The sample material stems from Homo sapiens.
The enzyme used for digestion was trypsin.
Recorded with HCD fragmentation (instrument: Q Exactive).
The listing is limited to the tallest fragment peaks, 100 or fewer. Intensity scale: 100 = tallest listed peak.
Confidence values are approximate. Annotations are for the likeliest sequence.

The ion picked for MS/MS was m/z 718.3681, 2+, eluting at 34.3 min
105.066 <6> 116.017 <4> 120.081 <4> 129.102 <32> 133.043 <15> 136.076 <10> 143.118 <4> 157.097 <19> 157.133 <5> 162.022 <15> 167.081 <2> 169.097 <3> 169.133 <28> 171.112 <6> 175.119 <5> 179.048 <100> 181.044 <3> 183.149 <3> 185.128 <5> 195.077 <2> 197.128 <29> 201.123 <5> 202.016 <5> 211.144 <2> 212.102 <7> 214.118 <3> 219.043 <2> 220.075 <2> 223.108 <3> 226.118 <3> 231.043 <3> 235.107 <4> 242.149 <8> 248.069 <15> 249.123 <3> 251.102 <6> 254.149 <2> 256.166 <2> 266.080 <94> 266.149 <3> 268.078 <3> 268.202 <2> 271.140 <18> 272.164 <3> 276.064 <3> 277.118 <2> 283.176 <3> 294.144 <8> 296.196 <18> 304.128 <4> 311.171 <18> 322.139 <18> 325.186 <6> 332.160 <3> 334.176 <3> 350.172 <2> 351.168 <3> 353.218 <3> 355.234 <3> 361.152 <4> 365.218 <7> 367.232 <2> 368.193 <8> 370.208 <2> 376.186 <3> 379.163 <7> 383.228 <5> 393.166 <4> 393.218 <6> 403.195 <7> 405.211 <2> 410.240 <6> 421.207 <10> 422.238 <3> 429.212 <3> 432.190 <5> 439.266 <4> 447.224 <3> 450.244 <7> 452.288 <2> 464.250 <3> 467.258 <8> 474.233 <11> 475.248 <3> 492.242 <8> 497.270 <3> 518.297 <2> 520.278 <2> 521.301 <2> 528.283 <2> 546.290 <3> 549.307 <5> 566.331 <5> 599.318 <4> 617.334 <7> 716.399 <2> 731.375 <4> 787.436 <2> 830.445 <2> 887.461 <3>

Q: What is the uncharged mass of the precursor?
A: 1434.722 Da, found by subtracting 1.00728 from the m/z and multiplying the difference by 2.

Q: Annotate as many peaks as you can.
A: 179.05: y1; 266.08: y2; 379.16: y3; 157.10: b2; 271.14: b3; 368.19: b4; 467.26: b5; 566.33: b6; 887.46: b9; 248.07: y2-H2O; 361.15: y3-H2O; 432.19: y4-H2O; 351.17: b4-NH3; 549.31: b6-NH3; 129.10: a2; 439.27: a5; 143.12: int AV-CO; 157.13: int AL-CO; 169.13: int PV-CO; 171.11: int AV; 185.13: int AL; 197.13: int PV; 201.12: int LS; 212.10: int NP; 214.12: int VN; 223.11: int SY-CO; 235.11: int YA; 242.15: int AVA; 251.10: int SY; 296.20: int PVV; 304.13: int SYA-H2O; 311.17: int VNP; 322.14: int SYA; 332.16: int VSY-H2O; 334.18: int YAV; 350.17: int VSY; 355.23: int AVAL; 383.23: int PVVS; 405.21: int YAVA; 410.24: int VNPV; 421.21: int VSYA; 546.29: int PVVSY; 133.04: immonium C(cam); 136.08: immonium Y

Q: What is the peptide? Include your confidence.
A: GVNPVVSYAVALSC[+57.0215] [secure]

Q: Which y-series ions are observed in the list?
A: y1, y2 and y3.

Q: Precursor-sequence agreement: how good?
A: Using the theoretical m/z of 718.3661, one obtains an error of +2.7 ppm.

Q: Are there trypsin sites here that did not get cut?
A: None present.